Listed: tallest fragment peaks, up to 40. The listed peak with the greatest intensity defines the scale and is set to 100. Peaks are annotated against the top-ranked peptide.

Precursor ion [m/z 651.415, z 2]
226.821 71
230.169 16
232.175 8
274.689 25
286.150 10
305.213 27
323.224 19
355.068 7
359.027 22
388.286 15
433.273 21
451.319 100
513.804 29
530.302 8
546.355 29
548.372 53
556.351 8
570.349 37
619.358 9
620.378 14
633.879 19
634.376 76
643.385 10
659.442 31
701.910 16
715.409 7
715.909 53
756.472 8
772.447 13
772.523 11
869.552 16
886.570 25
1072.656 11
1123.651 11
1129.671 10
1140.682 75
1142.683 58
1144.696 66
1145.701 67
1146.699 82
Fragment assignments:
- y4, 530.302
- y5, 643.385
- y6, 756.472
- y7, 869.552
- b1, 433.273
- b2, 546.355
- b3, 659.442
- b4, 772.523
- b5, 886.570
- y2-NH3, 286.150
- intact tag, 305.213
Top candidate: [TMTpro]-QLILNIQR
Est. probability: 90%
Mods: a TMTpro tag on the N-terminus | Molecular formula: C52[13C]7H105N15[15N]2O15 | Protein's organism: Bdellovibrio bacteriovorus | Neutral mass: 1300.815 Da | Order not shown by the fragments: I6-R8

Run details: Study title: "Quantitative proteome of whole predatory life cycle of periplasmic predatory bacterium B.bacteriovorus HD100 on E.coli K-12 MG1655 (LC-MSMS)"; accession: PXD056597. The biological source of the sample is Bdellovibrio bacteriovorus HD100. Sample details: strain: HD100 and K-12 MG1655; material: cell pellet; genotype: wild type; medium: Ca/HEPES buffer. Proteins were proteolysed with trypsin. Spectra from Orbitrap Fusion Lumos.